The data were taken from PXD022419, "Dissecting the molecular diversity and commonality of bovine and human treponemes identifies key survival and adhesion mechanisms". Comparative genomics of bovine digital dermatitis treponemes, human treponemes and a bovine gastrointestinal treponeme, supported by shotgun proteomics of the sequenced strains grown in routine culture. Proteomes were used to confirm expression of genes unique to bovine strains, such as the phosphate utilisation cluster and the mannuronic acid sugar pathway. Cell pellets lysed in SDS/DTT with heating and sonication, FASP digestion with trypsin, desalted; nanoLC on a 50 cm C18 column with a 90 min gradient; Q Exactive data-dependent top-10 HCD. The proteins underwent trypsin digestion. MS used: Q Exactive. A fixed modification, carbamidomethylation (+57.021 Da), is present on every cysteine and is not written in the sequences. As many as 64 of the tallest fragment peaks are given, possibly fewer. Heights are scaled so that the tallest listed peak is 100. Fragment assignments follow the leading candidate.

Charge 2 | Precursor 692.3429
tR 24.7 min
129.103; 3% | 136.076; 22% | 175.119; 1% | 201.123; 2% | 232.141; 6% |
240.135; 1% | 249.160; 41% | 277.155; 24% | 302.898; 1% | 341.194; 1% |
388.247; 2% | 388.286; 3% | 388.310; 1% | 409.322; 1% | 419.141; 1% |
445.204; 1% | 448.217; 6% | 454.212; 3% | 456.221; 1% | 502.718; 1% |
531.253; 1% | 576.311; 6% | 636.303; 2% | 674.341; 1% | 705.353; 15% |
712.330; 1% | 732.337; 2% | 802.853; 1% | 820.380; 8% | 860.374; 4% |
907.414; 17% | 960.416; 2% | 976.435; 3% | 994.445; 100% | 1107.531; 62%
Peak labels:
- 175.119: y1+
- 232.141: y2+
- 448.217: y4+
- 576.311: y5+
- 705.353: y6+
- 820.380: y7+
- 907.414: y8+
- 454.212: y8++
- 994.445: y9+
- 1107.531: y10+
- 277.155: b2+
- 445.204: y8-H2O++
- 976.435: y9-H2O+
- 249.160: a2+
- 201.123: int IS
- 419.141: int SSDE
- 136.076: Y immonium
Call: LYISSDEKSEGR 99%
Elemental formula: C58H94N16O23
Monoisotopic mass: 1382.6678 Da
Bonds covered: 9 of 11
Residues the ladder does not order: L1-Y2, S9-E10